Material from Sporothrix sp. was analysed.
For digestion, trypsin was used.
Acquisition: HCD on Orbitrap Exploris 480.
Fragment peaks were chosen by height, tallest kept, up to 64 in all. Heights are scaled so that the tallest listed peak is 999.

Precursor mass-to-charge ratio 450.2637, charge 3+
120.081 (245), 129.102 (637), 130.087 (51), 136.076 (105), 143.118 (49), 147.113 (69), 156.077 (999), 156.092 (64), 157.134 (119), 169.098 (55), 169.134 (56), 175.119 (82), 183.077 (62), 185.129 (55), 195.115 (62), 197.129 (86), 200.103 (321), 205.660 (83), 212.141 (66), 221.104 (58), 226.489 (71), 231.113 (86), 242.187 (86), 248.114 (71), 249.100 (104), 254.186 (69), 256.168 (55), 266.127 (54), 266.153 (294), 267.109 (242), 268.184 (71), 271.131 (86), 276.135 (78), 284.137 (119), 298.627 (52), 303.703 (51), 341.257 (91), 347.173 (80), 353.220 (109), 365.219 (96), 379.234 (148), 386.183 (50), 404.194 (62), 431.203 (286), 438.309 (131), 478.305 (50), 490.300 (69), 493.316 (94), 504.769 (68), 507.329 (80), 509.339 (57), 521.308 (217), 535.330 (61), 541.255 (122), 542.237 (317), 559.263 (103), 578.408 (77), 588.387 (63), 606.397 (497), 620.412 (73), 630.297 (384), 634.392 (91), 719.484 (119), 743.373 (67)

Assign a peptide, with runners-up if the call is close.
LKVPPALAQFQH
Confidence: 0.99

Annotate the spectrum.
{"imm F": 120.081, "y1": 156.077, "AL-CO internal": 157.134, "PA internal": 169.098, "VP-CO internal": 169.134, "AL internal": 185.129, "PP internal": 195.115, "VP internal": 197.129, "AQ internal": 200.103, "b2": 242.187, "ALA internal": 256.168, "y2-H2O": 266.127, "PPA internal": 266.153, "y2-NH3": 267.109, "b5²⁺": 268.184, "QF internal": 276.135, "y2": 284.137, "b6²⁺": 303.703, "b3": 341.257, "AQF internal": 347.173, "PALA internal": 353.220, "VPPA internal": 365.219, "PPAL internal": 379.234, "QFQ internal": 404.194, "y3": 431.203, "b4": 438.309, "y9²⁺": 504.769, "y4-H2O": 541.255, "y4-NH3": 542.237, "y4": 559.263, "b6-H2O": 588.387, "b6": 606.397, "y5": 630.297, "b7": 719.484}

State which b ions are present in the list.
b2, b3, b4, b5, b6 and b7.

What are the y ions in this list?
y1, y2, y3, y4, y5 and y9.

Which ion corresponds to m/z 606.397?
The peak at m/z 606.397 comes from b6, that is, the first 6 residues (LKVPPA), charge 1+.

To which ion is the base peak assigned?
m/z 156.077 is assigned as y1, that is, the last residue (H), charge 1+.